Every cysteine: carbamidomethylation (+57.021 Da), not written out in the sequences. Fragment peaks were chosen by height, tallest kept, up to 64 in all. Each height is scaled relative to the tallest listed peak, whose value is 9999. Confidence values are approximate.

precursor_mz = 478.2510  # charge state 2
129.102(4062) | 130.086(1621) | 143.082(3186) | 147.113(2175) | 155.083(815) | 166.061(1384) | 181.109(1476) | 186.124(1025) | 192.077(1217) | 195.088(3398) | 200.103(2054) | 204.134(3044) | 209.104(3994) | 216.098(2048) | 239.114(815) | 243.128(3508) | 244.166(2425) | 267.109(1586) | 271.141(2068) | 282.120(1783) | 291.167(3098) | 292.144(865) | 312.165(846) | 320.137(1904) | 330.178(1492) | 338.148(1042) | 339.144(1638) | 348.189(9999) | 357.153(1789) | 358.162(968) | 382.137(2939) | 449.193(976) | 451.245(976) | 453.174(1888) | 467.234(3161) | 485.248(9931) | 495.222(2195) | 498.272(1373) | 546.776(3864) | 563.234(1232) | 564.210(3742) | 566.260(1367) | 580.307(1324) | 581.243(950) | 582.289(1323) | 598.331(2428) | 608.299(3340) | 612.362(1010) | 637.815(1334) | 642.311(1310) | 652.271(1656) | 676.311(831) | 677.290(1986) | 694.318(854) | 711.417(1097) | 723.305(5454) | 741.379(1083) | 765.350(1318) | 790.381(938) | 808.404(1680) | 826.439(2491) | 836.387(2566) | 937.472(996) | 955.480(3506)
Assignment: EDIIHGSGK [fairly high]
Chemical formula: C40H66N12O15
Calculated mass: 954.4771 Da
Matched intensity: 44%
Backbone bonds with an ion: 8 of 8
Measured neutral mass: 954.487 Da
Specificity: one end was not made by the enzyme
Fragment assignments:
- y1-H2O, 129.102
- y1-NH3, 130.086
- y1, 147.113
- y2-H2O, 186.124
- y2, 204.134
- y5^2, 243.128
- HGS internal, 282.120
- y3, 291.167
- y4-H2O, 330.178
- HGSG internal, 339.144
- y4, 348.189
- b3, 358.162
- y5-H2O, 467.234
- y5, 485.248
- a5, 580.307
- y6, 598.331
- b5, 608.299
- y7, 711.417
- y8, 826.439
- precursor, 955.480

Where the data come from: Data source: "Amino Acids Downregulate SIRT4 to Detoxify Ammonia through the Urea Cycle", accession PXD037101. Species of origin: Mus musculus. The sample: material: liver; extract: carbamyl-lysine peptide immunoenrichment. The proteins were cleaved with trypsin. The instrument was Orbitrap Fusion Lumos, and the fragmentation method was HCD.